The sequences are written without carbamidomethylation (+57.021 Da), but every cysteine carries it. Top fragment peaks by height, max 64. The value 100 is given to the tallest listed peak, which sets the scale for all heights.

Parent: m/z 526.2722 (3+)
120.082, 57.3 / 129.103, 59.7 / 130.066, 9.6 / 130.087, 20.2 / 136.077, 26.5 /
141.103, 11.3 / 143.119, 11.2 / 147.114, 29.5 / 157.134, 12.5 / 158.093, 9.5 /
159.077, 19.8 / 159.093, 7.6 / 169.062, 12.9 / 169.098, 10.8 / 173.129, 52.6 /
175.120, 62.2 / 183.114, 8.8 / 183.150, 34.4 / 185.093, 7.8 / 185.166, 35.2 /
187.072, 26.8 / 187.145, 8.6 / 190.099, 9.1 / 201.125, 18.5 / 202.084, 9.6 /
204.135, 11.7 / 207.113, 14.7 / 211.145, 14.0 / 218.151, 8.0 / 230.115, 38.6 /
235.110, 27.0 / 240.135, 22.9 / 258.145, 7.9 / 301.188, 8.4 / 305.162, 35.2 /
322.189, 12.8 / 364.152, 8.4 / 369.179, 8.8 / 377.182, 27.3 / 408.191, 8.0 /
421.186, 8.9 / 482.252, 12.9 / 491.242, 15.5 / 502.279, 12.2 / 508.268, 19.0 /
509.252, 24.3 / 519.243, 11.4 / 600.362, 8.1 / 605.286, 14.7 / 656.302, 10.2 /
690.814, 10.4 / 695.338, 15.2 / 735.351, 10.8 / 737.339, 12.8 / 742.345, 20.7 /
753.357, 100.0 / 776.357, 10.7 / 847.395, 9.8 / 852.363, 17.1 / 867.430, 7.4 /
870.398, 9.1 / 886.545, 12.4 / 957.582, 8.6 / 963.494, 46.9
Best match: EGVTGAVPIPHADEGK
Assignment confidence: 0.90
Other contenders: none found
Molecular formula: C68H109N19O24
Precursor error: +3.5 ppm
Explained intensity: 37%
Cleavages seen: 7 of 15
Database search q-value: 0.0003
Observed mass: 1575.795 Da
Order not fixed by the main ion series: E1-G2, V3-V7, P8-I9, A12-E14
Identified fragments:
  129.103 y1-H2O
  130.087 y1-NH3
  147.114 y1
  159.077 a2
  169.062 b2-H2O
  187.072 b2
  204.135 y2
  230.115 TGA internal
  258.145 a3
  369.179 b4-H2O
  377.182 y7++
  421.186 PHAD internal
  482.252 y9++
  519.243 y5
  656.302 y6
  735.351 y7-H2O
  753.357 y7
  963.494 y9

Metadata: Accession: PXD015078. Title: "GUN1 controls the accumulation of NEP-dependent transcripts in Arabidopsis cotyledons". Species: Arabidopsis thaliana. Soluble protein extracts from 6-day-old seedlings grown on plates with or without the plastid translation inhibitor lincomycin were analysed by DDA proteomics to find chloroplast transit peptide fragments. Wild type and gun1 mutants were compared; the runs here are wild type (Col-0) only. Experimental condition: strain: Col-0; genotype: wild type; material: seedlings (cotyledons); treatment: none (no lincomycin); time: 6 days after sowing; extract: soluble protein fraction. enzyme=trypsin. Spectrometer: Q Exactive.